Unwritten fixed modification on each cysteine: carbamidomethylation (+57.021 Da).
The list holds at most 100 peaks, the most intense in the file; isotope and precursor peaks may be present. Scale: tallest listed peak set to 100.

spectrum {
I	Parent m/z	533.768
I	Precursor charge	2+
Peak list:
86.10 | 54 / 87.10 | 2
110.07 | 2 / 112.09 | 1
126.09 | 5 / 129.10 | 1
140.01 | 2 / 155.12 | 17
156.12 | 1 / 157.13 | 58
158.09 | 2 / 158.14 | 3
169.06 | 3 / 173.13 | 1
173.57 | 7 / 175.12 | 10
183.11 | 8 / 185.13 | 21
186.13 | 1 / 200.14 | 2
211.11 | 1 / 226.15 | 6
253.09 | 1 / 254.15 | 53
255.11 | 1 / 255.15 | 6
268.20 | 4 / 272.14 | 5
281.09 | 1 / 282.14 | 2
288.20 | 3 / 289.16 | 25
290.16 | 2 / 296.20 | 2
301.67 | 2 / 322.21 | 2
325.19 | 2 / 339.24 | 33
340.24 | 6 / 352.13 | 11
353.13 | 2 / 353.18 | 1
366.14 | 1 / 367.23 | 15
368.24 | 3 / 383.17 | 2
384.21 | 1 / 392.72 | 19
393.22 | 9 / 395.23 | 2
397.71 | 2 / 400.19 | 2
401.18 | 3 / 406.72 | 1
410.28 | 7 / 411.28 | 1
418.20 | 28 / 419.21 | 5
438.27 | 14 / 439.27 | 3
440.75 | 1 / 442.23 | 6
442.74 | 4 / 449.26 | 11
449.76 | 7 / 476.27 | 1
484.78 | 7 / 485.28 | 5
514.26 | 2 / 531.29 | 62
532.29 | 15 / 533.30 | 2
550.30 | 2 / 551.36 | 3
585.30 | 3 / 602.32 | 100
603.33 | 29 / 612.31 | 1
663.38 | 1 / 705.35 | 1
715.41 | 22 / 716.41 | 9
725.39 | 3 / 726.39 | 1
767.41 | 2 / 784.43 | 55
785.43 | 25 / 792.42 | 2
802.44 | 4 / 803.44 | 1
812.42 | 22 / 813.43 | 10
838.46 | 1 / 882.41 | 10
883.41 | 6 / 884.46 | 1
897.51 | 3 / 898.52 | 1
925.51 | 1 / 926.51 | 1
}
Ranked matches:
  ALS[Phospho]LAIENR (confident, 99%)
Formula: C42H76N13O17P; Cleavages seen: 7 of 8; Order taken from the database: A1-L2
Labelled peaks:
86.10  imm. L/I
87.10  imm. L/I isotope
112.09  imm. R-NH3
157.13  a_2
158.09  y_1-NH3
158.14  a_2 isotope
175.12  y_1
185.13  b_2
186.13  b_2 isotope
253.09  internal-LS[Phospho]-CO
254.15  b_3-H3PO4
255.15  b_3-H3PO4 isotope
272.14  y_2-NH3
281.09  internal-LS[Phospho]
289.16  y_2
290.16  y_2 isotope
301.67  y_5²⁺
352.13  b_3
353.13  b_3 isotope
367.23  b_4-H3PO4
368.24  b_4-H3PO4 isotope
392.72  y_7-H3PO4²⁺
393.22  y_7-H3PO4²⁺ isotope
400.19  y_3-H2O
401.18  y_3-NH3
418.20  y_3
419.21  y_3 isotope
438.27  b_5-H3PO4
439.27  b_5-H3PO4 isotope
449.26  y_8-H3PO4²⁺
449.76  y_8-H3PO4²⁺ isotope
484.78  precursor-H3PO4²⁺
485.28  precursor-H3PO4²⁺ isotope
514.26  y_4-NH3
531.29  y_4
532.29  y_4 isotope
533.30  y_4 2nd isotope
551.36  b_6-H3PO4
585.30  y_5-NH3
602.32  y_5
603.33  y_5 isotope
715.41  y_6
716.41  y_6 isotope
784.43  y_7-H3PO4
785.43  y_7-H3PO4 isotope
882.41  y_7
883.41  y_7 isotope
897.51  y_8-H3PO4
898.52  y_8-H3PO4 isotope

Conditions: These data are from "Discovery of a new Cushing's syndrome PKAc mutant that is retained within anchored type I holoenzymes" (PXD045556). Species listed for the study: Escherichia coli and Homo sapiens. Conditions of this sample: material: purified recombinant PKA catalytic subunit; genotype: PKAc W196G; method: nano-LC C18, Orbitrap Fusion, HCD DDA.